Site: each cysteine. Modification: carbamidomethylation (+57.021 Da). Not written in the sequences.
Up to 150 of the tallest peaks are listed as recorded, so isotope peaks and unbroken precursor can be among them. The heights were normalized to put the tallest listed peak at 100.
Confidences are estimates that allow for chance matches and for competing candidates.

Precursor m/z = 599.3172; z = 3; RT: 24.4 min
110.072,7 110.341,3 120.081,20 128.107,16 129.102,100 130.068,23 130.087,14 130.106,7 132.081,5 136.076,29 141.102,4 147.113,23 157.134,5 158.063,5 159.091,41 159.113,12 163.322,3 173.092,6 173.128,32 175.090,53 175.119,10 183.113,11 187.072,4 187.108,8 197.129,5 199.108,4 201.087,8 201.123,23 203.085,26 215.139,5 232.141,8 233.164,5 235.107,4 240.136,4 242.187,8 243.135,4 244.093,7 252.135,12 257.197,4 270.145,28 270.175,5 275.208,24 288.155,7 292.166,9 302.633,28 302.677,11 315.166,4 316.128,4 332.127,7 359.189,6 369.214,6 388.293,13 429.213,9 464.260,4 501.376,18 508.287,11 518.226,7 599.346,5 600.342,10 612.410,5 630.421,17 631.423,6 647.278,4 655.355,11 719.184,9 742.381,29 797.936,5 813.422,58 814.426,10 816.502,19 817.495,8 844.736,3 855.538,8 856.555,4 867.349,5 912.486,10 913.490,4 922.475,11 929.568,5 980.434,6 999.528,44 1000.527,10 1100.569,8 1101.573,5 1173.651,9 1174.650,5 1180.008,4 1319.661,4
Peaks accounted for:
* 147.113 = y1 +K
* 275.208 = y2 +K
* 388.293 = y3 +L
* 501.376 = y4 +L
* 630.421 = y5 +E
* 816.502 = y6 +W
* 929.568 = y7 +L
* 1173.651 = y9 +DE
* 203.085 = b2 +MA
* 332.127 = b3 +E
* 867.349 = b7
* 980.434 = b8 +L
* 129.102 = y1-H2O
* 130.087 = y1-NH3
* 257.197 = y2-H2O
* 612.410 = y5-H2O
* 175.090 = a2
* 429.213 = internal ELW
* 136.076 = Y immonium
* 159.091 = W immonium
* 130.106 = y1-H2O M+1
* 631.423 = y5 M+1
* 1174.650 = y9 M+1
What it could be:
* MAEYKDELWELLKK - 0.99
PTMs: none
Chemical formula: C83H130N18O24S
Calculated mass: 1794.9226 Da
Bonds covered: 10 of 13
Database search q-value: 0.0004
Species: Brachypodium distachyon

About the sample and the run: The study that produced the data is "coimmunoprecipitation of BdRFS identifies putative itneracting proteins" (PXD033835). This sample is of Brachypodium distachyon origin. The sample: material: leaf; health: healthy; extract: co-immunoprecipitation eluate, in-gel trypsin digest. Peptides were produced with trypsin as the protease. The peptide ions were fragmented by HCD; the mass spectrometer was Q Exactive HF.